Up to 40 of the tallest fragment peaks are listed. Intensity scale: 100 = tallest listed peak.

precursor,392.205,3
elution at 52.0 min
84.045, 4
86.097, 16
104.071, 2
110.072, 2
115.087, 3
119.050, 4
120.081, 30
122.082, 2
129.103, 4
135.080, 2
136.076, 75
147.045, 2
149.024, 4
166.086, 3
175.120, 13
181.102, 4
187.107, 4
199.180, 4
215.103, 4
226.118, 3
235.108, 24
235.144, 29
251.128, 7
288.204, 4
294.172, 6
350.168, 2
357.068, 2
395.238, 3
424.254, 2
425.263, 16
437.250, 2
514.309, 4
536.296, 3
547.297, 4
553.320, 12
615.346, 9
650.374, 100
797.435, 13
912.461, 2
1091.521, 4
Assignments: 84.05 (Imm-Q-NH3); 86.10 (Imm-L/I); 110.07 (Imm-H); 120.08 (Imm-F); 136.08 (Imm-Y); 175.12 (y1); 187.11 (int. VD-CO); 215.10 (int. VD); 226.12 (int. PQ); 235.14 (a2); 288.20 (y2); 350.17 (a3); 425.26 (y3); 536.30 (y4-NH3); 553.32 (y4); 650.37 (y5); 797.44 (y6); 912.46 (y7)
Peptide call: YVDFPQHLR
Confidence: firm
Intensity explained: 77%
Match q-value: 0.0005
Protein: Signal transducer and activator of transcription 6 (STAT6, P42226)
Residues: 19-27
Stretches of unproven order: Y1-V2

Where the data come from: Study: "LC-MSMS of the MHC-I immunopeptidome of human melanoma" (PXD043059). This sample is of Homo sapiens origin. Sample details: extract: MHC class I immunoprecipitated peptides. The samples were not digested with a protease. Instrument = orbitrap.